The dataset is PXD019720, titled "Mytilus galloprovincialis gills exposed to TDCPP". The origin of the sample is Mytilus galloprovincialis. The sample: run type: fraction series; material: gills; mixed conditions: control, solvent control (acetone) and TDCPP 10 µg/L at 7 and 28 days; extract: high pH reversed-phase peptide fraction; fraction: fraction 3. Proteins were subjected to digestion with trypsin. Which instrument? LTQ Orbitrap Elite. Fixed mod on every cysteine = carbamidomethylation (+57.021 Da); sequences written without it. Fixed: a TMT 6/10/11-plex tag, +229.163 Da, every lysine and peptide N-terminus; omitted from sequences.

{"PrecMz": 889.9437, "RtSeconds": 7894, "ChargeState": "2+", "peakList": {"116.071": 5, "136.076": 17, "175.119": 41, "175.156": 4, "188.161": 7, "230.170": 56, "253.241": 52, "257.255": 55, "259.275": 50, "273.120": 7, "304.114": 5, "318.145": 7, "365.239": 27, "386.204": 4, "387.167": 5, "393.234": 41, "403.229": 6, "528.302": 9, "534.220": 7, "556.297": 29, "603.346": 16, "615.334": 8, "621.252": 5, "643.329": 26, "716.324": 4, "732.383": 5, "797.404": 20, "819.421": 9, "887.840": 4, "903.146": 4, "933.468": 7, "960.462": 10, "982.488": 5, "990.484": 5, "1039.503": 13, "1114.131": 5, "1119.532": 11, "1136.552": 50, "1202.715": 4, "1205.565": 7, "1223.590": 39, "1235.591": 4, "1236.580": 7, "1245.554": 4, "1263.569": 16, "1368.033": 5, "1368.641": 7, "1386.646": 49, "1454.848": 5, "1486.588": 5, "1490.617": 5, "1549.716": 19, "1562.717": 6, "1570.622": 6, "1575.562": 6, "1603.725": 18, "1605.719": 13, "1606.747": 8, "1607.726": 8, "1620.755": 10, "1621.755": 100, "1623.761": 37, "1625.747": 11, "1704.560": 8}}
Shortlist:
* YYSPGYSESLLDR	99%
Calculated mass: 1777.8726 Da | Explained intensity: 52% | Cleavages seen: 11 of 12 | Protein: Sperm-associated antigen 6 (MGAL_10B072896, A0A8B6GL71) | Protein positions: 488-500 | Stretches of unproven order: L11-D12
Fragment ions: 175.119 y1 | 403.229 y3 | 603.346 y5 | 732.383 y6 | 819.421 y7 | 982.488 y8 | 1039.503 y9 | 1136.552 y10 | 1223.590 y11 | 1386.646 y12 | 393.234 b1 | 556.297 b2 | 643.329 b3 | 797.404 b5 | 960.462 b6 | 1263.569 b9 | 273.120 y2-NH3 | 386.204 y3-NH3 | 1119.532 y10-NH3 | 1368.641 y12-H2O | 1245.554 b9-H2O | 365.239 a1 | 528.302 a2 | 615.334 a3 | 304.114 int SES | 318.145 int PGY | 534.220 int PGYSE | 621.252 int PGYSES | 136.076 immonium Y | 230.170 intact tag